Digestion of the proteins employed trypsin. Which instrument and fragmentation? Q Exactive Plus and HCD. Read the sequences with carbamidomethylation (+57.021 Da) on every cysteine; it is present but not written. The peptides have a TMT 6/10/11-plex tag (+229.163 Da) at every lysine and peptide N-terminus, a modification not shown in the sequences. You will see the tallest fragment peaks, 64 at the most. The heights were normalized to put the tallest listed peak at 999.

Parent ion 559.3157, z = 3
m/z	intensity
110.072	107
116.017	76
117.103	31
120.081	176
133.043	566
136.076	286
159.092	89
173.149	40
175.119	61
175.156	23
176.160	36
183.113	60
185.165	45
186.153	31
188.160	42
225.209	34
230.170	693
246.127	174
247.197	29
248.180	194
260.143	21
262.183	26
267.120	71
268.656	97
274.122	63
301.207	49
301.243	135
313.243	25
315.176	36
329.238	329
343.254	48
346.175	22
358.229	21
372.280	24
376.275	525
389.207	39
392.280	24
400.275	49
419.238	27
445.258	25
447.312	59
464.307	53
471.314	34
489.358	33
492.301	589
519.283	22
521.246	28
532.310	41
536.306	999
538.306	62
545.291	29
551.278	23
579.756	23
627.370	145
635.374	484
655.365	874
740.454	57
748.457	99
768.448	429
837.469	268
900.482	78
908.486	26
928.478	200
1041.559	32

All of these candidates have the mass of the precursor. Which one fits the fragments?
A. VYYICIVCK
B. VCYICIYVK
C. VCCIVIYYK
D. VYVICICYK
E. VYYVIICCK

A; VYYICIVCK.

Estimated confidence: high
Peak annotations:
536.31 → y2
655.37 → b3
230.17 → whole tag
492.30 → b2
133.04 → imm C(cam)
376.28 → y1
635.37 → y3
768.45 → b4
329.24 → b1
136.08 → imm Y
928.48 → b5
246.13 → internal-IC-CO
627.37 → a3
301.24 → a1
748.46 → y4
268.66 → y2^2
900.48 → a5
274.12 → internal-IC
740.45 → a4
464.31 → a2
1041.56 → b6
908.49 → y5
519.28 → y2-NH3
260.14 → y2-NH3^2